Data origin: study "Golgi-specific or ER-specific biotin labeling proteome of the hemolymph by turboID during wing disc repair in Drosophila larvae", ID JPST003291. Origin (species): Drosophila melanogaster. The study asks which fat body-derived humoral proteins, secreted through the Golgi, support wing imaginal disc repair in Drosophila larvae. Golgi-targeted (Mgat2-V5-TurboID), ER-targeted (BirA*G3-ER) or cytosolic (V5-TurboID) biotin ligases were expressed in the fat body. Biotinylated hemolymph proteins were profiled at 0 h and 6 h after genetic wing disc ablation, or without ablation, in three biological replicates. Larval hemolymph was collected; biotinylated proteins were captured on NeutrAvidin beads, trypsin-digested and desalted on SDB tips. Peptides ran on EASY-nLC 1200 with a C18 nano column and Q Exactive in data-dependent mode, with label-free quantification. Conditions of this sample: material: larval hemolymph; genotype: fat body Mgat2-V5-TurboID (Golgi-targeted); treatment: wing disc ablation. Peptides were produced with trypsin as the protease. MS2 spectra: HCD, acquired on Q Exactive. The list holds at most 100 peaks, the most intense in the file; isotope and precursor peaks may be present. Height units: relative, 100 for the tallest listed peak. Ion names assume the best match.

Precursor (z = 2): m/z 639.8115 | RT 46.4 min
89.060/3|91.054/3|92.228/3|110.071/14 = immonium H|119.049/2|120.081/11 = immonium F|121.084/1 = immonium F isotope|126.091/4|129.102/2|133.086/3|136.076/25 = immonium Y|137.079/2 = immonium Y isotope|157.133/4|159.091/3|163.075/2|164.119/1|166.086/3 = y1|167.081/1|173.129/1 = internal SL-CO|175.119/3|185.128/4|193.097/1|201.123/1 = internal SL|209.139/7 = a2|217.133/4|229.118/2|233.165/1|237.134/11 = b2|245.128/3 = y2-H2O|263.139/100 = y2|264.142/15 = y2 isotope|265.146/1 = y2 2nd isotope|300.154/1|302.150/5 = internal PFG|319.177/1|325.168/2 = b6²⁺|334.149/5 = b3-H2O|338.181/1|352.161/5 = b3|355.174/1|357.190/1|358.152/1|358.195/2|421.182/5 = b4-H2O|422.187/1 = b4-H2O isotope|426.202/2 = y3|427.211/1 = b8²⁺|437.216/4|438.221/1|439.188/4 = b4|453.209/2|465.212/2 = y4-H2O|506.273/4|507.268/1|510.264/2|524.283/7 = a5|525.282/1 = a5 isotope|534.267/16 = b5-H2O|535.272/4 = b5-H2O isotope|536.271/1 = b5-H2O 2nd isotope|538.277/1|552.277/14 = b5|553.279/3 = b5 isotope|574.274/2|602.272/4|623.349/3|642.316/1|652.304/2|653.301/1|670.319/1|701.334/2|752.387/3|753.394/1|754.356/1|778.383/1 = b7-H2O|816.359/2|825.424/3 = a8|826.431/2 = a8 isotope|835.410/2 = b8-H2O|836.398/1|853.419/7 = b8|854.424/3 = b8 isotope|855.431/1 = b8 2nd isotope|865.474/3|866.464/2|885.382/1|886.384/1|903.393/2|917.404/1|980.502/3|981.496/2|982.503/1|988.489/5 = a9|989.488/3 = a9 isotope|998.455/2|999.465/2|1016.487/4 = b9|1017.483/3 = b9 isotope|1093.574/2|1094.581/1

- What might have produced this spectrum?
  HVDSLPFGYPF (confidence 0.99)

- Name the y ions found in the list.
  y1, y2 and y3.

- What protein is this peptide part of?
  Larval serum protein 1 alpha chain (Lsp1alpha, P11995), residues 749 to 759.

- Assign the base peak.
  Identity of m/z 263.139: y2 - the last 2 residues (PF), charge 1+.